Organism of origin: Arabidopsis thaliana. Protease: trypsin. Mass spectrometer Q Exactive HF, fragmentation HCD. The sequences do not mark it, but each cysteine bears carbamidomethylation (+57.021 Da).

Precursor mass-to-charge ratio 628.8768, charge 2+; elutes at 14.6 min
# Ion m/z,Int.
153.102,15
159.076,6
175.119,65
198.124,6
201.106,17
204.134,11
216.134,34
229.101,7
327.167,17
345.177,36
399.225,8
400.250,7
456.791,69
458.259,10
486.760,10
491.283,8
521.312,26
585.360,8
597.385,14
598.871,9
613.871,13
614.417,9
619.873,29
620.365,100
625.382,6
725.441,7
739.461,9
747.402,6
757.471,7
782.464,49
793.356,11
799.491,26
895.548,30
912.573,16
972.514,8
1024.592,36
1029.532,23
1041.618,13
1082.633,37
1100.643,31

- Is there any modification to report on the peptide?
  No, none.

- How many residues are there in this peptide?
  Its length is 11 residues.

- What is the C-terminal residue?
  R = arginine.

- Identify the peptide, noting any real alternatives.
  SKEIGQGIIRR
Confidence: 99%
Other candidates: none found

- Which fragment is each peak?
  y1 = 175.119; y7 = 799.491; y7++ = 400.250; y8 = 912.573; y8++ = 456.791; y9 = 1041.618; y9++ = 521.312; y10++ = 585.360; b2 = 216.134; b3 = 345.177; b4 = 458.259; b10 = 1082.633; y5-NH3 = 597.385; y6-NH3 = 725.441; y7-NH3 = 782.464; y8-NH3 = 895.548; y9-NH3 = 1024.592; b2-H2O = 198.124; b3-H2O = 327.167; prec-H2O++ = 619.873; prec-NH3++ = 620.365

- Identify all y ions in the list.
  y1, y7, y8, y9 and y10.

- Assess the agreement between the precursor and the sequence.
  Theory gives m/z 628.8753; the error is then +2.4 ppm.